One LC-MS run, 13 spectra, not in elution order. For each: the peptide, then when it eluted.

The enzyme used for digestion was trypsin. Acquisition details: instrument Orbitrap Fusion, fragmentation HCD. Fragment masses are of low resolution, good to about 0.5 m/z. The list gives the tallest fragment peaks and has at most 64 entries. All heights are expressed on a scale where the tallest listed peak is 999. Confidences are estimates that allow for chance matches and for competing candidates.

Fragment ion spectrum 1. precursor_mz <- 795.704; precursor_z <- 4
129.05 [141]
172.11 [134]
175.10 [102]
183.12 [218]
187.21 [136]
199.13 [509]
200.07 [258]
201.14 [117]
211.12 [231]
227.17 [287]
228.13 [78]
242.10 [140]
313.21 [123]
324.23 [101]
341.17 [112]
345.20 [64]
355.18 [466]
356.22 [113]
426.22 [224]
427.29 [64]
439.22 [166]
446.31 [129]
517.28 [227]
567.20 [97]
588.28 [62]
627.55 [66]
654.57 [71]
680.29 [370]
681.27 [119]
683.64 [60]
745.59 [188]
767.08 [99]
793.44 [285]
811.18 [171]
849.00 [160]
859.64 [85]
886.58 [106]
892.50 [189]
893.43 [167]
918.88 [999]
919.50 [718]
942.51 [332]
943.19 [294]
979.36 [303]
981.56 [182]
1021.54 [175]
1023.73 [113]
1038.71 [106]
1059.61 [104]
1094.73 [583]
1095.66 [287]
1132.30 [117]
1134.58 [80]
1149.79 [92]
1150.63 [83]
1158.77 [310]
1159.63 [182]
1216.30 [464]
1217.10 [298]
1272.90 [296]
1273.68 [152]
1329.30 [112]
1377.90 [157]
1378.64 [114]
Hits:
- LLQAPLIDQPLELRDKAMLEVLYATGLR, very high, 99%
Peaks accounted for: y24^3+ (918.88), y19^2+ (1094.73), a2 (199.13), b3 (355.18), y21^2+ (1216.30), y6 (680.29), y25^3+ (942.51), y20^2+ (1158.77), y22^2+ (1272.90), b2 (227.17), y7 (793.44), y5 (517.28), b4 (426.22), y8 (892.50), y9 (1021.54), y21^3+ (811.18), y22^3+ (849.00), y24^2+ (1377.90), y4 (446.31), y6 iso1 (681.27), b3 iso1 (356.22), b18^2+ (1023.73), y23^2+ (1329.30), y23^3+ (886.58), y1 (175.10), y20-H2O^2+ (1149.79), y15-H2O^2+ (859.64), y10 (1134.58), y3 (345.20), b4 iso1 (427.29)
tR = 104.9 min

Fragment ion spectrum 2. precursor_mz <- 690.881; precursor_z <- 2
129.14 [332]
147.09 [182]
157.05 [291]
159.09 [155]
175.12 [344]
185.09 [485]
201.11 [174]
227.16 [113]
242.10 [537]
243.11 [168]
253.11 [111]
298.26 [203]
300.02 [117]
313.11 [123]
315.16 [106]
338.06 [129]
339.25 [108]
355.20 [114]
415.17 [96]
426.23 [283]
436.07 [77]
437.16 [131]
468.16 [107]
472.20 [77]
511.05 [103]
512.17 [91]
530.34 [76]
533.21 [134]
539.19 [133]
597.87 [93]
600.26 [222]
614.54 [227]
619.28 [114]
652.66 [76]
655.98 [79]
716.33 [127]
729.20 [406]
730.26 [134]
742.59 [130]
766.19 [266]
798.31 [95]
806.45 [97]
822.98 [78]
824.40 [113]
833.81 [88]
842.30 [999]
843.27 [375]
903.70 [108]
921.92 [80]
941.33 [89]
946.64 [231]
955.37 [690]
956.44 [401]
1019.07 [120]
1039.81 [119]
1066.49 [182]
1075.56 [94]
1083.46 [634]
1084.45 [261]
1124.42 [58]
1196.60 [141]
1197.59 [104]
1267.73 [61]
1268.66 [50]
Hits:
- LAIQILEYFDR, very high, 99%
Peaks accounted for: y6 (842.30), y7 (955.37), y8 (1083.46), b2 (185.09), y5 (729.20), y7 iso1 (956.44), y6 iso1 (843.27), y1 (175.12), a2 or y1-H2O (157.05), b4 (426.23), y8 iso1 (1084.45), y4 (600.26), b3 (298.26), y8-NH3 (1066.49), y9 (1196.60), y5 iso1 (730.26), b5 (539.19), y3 (437.16), y6-H2O (824.40), y9 iso1 (1197.59), y10 (1267.73), y10 iso1 (1268.66)
tR = 94.5 min

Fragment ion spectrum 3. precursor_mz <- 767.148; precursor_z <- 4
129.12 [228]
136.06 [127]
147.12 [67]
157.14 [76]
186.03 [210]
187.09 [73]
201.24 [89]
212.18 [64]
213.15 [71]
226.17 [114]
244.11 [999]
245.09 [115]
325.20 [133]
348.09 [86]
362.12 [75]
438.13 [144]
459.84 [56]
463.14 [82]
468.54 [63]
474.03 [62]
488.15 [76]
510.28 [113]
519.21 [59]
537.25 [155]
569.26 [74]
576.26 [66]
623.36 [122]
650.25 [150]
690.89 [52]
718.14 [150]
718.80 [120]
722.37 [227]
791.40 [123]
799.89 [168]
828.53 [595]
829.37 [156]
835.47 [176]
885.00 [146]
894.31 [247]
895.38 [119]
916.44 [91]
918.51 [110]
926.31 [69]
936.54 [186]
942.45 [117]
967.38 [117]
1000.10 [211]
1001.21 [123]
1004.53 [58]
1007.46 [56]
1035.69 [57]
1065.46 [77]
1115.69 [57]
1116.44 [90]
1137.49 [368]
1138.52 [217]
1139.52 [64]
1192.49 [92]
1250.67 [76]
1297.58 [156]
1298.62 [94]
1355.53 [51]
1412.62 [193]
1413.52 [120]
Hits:
- GKPNIIVLTMDDLGYGQLPFDKGSFDPK, very high, 99%
Peaks accounted for: y2 (244.11), y15^2+ (828.53), y10 (1137.49), y1-H2O (129.12), b7 (722.37), y10 iso1 (1138.52), y18^2+ (1000.10), b2 (186.03), b9 (936.54), b8 (835.47), y14^2+ (799.89), b12 (1297.58), y6 (650.25), y16^2+ (885.00), Y immonium (136.06), b6 (623.36), y13^2+ (718.80), y17^2+ (942.45), y2-H2O (226.17), b5 (510.28), b9-H2O (918.51), b12 iso1 (1298.62), y20^2+ (1116.44), y19^2+ (1065.46), y11 (1250.67), y4-H2O (488.15), b7^2+ (362.12), y10^2+ (569.26), y1 (147.12), y5-NH3 (576.26), b19-H2O^2+ (1004.53)
tR = 92.6 min

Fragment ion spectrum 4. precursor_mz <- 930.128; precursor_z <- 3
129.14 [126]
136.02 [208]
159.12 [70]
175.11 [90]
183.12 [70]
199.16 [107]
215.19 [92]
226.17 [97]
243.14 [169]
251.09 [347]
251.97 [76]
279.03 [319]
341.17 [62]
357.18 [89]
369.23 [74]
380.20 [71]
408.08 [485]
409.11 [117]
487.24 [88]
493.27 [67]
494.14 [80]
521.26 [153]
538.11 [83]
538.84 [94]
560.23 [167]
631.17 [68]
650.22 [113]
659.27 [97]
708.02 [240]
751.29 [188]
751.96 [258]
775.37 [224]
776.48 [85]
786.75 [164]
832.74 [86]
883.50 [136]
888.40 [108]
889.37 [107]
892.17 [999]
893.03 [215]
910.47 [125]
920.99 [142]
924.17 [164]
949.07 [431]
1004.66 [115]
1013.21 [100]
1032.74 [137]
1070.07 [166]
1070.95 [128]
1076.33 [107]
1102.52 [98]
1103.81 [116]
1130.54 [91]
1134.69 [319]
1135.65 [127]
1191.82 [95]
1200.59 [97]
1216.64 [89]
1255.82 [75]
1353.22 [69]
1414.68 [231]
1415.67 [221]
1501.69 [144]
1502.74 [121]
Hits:
- DYEIENQNPLASPTNTLLGSAKEQR, very high, 99%
Peaks accounted for: b3 (408.08), y18^2+ (949.07), a2 (251.09), b2 (279.03), y21^2+ (1134.69), y13^2+ (708.02), y13 (1414.68), y7 (775.37), y13 iso1 (1415.67), Y immonium (136.02), y14^2+ (751.29), y4 (560.23), y20^2+ (1070.07), b14^2+ or y15^2+ (786.75), parent-H2O^3+ (924.17), b4 (521.26), y14 (1501.69), y14 iso1 (1502.74), b3 iso1 (409.11), b5 (650.22), y8 (888.40), y19^2+ (1013.21), y10 (1102.52), y12^2+ (659.27), y1 (175.11), y11 (1216.64), y7 iso1 (776.48), y23^2+ (1255.82), a3 (380.20), y5 (631.17), a4 (493.27)
tR = 66.3 min

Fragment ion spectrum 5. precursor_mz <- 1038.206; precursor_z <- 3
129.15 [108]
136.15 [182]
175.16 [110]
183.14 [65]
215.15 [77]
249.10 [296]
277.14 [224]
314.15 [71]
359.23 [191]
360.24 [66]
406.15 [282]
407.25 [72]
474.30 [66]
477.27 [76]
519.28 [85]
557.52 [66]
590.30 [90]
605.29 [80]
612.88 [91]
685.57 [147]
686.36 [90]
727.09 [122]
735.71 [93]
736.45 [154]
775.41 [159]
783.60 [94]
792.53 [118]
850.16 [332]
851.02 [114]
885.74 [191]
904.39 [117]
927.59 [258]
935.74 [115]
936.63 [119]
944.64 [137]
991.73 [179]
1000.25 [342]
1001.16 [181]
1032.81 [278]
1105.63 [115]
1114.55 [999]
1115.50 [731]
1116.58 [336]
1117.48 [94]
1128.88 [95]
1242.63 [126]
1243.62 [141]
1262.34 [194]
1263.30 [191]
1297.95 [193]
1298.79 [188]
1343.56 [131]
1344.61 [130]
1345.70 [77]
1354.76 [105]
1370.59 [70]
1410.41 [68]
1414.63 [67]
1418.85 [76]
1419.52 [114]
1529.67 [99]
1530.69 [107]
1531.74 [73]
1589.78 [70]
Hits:
- YLELAAQDKSIHTIDATQPLEAVMDAIR, very high, 99%
Peaks accounted for: y10 (1114.55), y10 iso1 (1115.50), b18^2+ (1000.25), b15^2+ (850.16), a2 (249.10), b3 (406.15), b2 (277.14), y23^2+ (1262.34), y24^2+ (1297.95), b16^2+ (885.74), y3 (359.23), Y immonium (136.15), y7 (775.41), b12^2+ (685.57), y12 (1343.56), y12 iso1 (1344.61), y11 (1242.63), b14^2+ (792.53), b8 or y8 (904.39), y1 (175.16), y14 iso1 (1530.69), y14 (1529.67), b14-H2O^2+ (783.60), b5 (590.30), b4 (519.28), y5 (605.29), y26^2+ (1418.85), b3 iso1 (407.25), y13 (1414.63), y3 iso1 (360.24), y4 (474.30)
tR = 91.6 min

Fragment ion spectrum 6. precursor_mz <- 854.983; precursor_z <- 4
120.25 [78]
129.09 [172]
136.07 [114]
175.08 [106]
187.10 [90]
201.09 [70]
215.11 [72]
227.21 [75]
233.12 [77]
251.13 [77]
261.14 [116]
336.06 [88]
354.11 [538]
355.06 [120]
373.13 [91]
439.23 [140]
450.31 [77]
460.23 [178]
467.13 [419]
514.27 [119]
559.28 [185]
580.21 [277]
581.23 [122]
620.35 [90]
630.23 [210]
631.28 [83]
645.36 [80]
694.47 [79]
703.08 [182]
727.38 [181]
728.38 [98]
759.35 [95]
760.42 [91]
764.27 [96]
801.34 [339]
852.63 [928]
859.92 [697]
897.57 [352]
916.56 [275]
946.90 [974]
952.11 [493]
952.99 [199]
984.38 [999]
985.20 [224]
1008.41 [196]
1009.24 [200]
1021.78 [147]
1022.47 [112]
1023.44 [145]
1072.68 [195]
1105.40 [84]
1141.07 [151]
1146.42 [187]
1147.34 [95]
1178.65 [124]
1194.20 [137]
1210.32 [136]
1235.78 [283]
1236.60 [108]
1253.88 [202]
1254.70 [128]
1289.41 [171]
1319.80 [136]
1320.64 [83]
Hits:
- TDHILFIASGAFQIAKPSDLIPELQGRLPIR, very high, 99%
Peaks accounted for: y27^3+ (984.38), y26^3+ (946.90), y15^2+ (852.63), y24^3+ (859.92), b3 (354.11), y17^2+ (952.11), b4 (467.13), y25^3+ or b17-NH3^2+ (897.57), b5 (580.21), y16^2+ (916.56), y23^2+ (1253.88), y18^2+ (1008.41), y19^2+ (1072.68), y20^2+ (1146.42), y12^2+ (703.08), b6 (727.38), y24^2+ (1289.41), y22^2+ (1210.32), y10 (1178.65), b5 iso1 (581.23), b3 iso1 (355.06), y1 (175.08), b6 iso1 (728.38), b3-H2O (336.06), y6-NH3 (694.47)
tR = 97.2 min

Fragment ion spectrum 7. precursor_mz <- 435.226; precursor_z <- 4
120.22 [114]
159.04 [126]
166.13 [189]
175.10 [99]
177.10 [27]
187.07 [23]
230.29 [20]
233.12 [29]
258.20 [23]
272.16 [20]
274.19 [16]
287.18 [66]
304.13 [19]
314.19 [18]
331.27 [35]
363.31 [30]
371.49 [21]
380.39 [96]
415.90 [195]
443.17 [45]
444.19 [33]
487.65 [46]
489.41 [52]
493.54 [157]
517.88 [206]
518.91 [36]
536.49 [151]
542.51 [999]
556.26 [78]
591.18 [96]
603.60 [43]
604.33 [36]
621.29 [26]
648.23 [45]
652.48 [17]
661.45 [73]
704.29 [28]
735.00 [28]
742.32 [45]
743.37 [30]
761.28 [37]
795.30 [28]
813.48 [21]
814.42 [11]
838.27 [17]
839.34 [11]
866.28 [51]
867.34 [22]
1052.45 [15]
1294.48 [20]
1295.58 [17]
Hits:
- LFRDGDGFAWIERR, high, 95%
Peaks accounted for: y13^3+ (542.51), y8^2+ (517.88), y6^2+ (415.90), y2^2+ (166.13), y12^3+ (493.54), y13-H2O^3+ (536.49), W immonium (159.04), F immonium (120.22), y1 (175.10), y5^2+ (380.39), y4-NH3 (556.26), y11^2+ (661.45), y4^2+ (287.18), y7^2+ (489.41), y5-NH3 (742.32), y3-NH3 (443.17), b7 (761.28), y2 (331.27), a2 (233.12)
tR = 48.5 min

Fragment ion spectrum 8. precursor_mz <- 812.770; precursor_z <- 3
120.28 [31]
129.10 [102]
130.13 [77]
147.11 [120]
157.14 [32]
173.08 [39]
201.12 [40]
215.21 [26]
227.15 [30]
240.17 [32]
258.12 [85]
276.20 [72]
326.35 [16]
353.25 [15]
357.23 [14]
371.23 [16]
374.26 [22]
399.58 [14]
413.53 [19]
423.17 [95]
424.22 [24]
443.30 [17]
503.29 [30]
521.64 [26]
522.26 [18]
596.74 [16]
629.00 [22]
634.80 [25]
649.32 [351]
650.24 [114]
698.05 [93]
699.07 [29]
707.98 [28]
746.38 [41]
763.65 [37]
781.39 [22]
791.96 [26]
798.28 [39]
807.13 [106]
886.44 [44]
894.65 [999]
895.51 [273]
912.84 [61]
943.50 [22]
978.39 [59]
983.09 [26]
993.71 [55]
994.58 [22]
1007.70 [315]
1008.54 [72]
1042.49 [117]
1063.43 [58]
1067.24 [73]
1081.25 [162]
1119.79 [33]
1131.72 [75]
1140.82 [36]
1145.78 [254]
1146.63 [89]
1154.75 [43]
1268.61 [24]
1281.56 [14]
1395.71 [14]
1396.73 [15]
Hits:
- RKPTMLVTDLTLRFDPEFEK, very high, 99%
Peaks accounted for: b15^2+ (894.65), y5 (649.32), b17^2+ (1007.70), b19^2+ (1145.78), b18^2+ (1081.25), y1 (147.11), b9 (1042.49), y5 iso1 (650.24), parent-H2O^3+ (807.13), a1 or y1-H2O (129.10), y3 (423.17), y11^2+ (698.05), y2-H2O (258.12), y19-H2O^2+ (1131.72), y2 (276.20), b13^2+ (763.65), y19^2+ (1140.82), y3 iso1 (424.22), b16^2+ (943.50), y10 (1281.56)
tR = 60.4 min

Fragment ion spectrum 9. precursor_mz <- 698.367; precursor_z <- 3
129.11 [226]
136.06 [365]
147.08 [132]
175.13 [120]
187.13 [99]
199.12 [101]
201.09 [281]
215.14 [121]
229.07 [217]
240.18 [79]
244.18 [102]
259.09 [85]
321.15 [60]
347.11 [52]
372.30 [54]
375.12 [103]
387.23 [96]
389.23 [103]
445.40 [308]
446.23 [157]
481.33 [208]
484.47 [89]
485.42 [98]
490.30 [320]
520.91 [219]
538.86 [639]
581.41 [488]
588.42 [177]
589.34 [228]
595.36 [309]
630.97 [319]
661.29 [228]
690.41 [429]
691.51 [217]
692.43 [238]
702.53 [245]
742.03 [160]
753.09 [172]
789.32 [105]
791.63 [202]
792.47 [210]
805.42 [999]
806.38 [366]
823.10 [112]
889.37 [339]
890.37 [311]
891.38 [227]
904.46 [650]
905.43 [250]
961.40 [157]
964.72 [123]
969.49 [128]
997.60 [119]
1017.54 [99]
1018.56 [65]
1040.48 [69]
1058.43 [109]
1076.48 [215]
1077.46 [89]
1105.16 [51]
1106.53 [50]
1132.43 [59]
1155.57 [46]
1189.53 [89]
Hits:
- VEERFKGDDIVDTVTLTR, very high, 99%
Peaks accounted for: y7 (805.42), y8 (904.46), b9^2+ (538.86), y6 (690.41), y7 iso1 (806.38), y4 (490.30), b10^2+ (595.36), a2 (201.09), y8 iso1 (905.43), b12^2+ (702.53), parent-H2O^3+ (692.43), y5 (589.34), b5 (661.29), y6 iso1 (691.51), b2 (229.07), b9 (1076.48), b8^2+ (481.33), b13^2+ (753.09), b8 (961.40), y1 (175.13), y17^2+ (997.60), b9-H2O (1058.43), b6 (789.32), y3 (389.23), y9 (1017.54), b10 (1189.53), b9 iso1 (1077.46), y2-NH3 (259.09), y9 iso1 (1018.56), y3-NH3 (372.30)
tR = 44.9 min

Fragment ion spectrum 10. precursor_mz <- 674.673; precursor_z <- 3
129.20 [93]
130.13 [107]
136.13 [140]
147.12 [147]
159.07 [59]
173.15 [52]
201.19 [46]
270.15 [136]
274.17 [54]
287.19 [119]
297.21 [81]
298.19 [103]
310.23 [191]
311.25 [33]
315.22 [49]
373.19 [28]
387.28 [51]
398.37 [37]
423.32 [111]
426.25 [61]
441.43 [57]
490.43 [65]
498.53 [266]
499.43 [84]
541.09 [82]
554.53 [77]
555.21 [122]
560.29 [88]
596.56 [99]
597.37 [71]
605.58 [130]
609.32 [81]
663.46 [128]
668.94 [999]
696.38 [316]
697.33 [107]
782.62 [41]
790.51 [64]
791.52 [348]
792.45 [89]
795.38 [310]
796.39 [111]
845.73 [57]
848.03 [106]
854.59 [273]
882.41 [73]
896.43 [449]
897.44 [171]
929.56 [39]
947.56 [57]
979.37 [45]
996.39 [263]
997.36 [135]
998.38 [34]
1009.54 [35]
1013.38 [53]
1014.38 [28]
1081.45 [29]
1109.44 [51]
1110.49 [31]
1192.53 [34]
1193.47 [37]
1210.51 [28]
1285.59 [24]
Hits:
- QWQERGNNLTVSADLYK, very high, 99%
Peaks accounted for: parent-H2O^3+ (668.94), y8 (896.43), b14-H2O^2+ (791.52), y6 (696.38), y7 (795.38), y15^2+ (854.59), b8-H2O^2+ (498.53), y2 (310.23), y8 iso1 (897.44), y1 (147.12), Y immonium (136.13), b10-H2O^2+ (605.58), a2 (287.19), y3 (423.32), y7 iso1 (796.39), y1-NH3 (130.13), y6 iso1 (697.33), b15-H2O^2+ (848.03), b2-NH3 (298.19), y1-H2O (129.20), b2-H2O (297.21), y5 (609.32), b7-NH3 (882.41), y14^2+ (790.51), b3-NH3 (426.25), W immonium (159.07), y16^2+ (947.56), b8 (1013.38), b2 (315.22), b16-H2O^2+ (929.56), y7^2+ (398.37), y9 (1009.54), b8 iso1 (1014.38)
tR = 38.5 min

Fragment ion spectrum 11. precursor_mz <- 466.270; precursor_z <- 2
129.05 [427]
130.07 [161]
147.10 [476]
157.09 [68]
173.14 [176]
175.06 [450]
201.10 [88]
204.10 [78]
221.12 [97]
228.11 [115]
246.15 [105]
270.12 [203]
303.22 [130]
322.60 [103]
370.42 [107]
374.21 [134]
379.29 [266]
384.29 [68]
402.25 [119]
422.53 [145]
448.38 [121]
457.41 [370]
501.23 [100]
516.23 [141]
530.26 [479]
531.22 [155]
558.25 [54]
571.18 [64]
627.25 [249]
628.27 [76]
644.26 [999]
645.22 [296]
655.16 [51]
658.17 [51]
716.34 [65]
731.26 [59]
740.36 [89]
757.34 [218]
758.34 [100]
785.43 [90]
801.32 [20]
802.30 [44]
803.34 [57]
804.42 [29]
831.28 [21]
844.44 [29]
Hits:
- SSINGVARK, very high, 99%
Peaks accounted for: y6 (644.26), y5 (530.26), y1 or a2 (147.10), b2 (175.06), y1-H2O (129.05), parent-H2O^2+ (457.41), y6 iso1 (645.22), y7^2+ (379.29), y7 (757.34), b3-H2O (270.12), y5 iso1 (531.22), y3 (374.21), y2 (303.22), b4 (402.25), y6^2+ (322.60), y7 iso1 (758.34), b8 (785.43), b2-H2O (157.09), b6 (558.25), y8 (844.44)
tR = 14.6 min

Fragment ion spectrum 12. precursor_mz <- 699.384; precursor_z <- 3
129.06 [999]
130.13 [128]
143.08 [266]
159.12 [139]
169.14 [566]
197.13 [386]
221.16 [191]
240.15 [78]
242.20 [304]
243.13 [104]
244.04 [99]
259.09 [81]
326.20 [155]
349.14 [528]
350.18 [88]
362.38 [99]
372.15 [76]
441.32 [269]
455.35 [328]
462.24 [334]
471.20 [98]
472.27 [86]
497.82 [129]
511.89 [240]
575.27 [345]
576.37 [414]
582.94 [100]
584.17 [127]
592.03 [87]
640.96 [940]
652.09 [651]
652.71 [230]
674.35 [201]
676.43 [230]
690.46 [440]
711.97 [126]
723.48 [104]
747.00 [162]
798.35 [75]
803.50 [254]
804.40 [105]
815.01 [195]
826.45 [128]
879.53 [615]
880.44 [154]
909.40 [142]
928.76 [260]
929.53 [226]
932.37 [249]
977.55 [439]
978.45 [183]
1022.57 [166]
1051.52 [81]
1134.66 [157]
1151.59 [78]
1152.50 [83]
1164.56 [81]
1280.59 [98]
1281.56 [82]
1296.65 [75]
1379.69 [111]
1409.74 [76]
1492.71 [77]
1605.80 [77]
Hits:
- AAPVELRQWLEEVLLKSD, very high, 99%
Peaks accounted for: y16^3+ (652.09), y14^2+ (879.53), y3 (349.14), y16^2+ (977.55), y5 (575.27), y4 (462.24), b2 (143.08), y7 (803.50), y8 (932.37), y6 (674.35), y13^2+ (815.01), y2 (221.16), W immonium (159.12), b12^2+ (711.97), y7 iso1 (804.40), b10^2+ (582.94), y3 iso1 (350.18), b9 (1051.52), b10 (1164.56), b3 (240.15)
tR = 102.5 min

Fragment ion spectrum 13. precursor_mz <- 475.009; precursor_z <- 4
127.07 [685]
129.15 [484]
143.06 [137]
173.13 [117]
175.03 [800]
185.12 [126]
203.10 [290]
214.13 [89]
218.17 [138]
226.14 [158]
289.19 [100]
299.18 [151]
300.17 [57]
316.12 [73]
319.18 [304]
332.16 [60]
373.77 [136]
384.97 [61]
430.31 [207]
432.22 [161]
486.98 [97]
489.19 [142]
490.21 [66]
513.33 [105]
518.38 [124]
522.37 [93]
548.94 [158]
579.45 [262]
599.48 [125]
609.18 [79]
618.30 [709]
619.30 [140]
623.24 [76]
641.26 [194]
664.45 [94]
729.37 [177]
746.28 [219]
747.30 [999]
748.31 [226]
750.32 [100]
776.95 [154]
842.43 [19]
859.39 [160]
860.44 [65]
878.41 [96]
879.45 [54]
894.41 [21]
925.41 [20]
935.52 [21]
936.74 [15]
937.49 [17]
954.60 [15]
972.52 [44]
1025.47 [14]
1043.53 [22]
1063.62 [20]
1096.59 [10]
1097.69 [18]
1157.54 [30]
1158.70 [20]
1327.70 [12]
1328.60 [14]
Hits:
- TDKPQAVNALLKEAENR, very high, 99%
Peaks accounted for: y1 (175.03), y5 (618.30), y10^2+ (579.45), y6 (746.28), y7^2+ (430.31), b6 (641.26), y6-NH3 (729.37), y7 (859.39), y14^2+ (776.95), y4 (489.19), y5 iso1 (619.30), y6^2+ (373.77), y16^3+ (599.48), y14^3+ (518.38), b3^2+ (173.13), y9-H2O^2+ (513.33), y2 (289.19), y8^2+ (486.98), y12^2+ (664.45), y9^2+ (522.37), b6-H2O (623.24), y7 iso1 (860.44), y8 (972.52), y10 (1157.54), y9 (1043.53), y10 iso1 (1158.70), b9 (925.41), y12 (1327.70)
tR = 35.4 min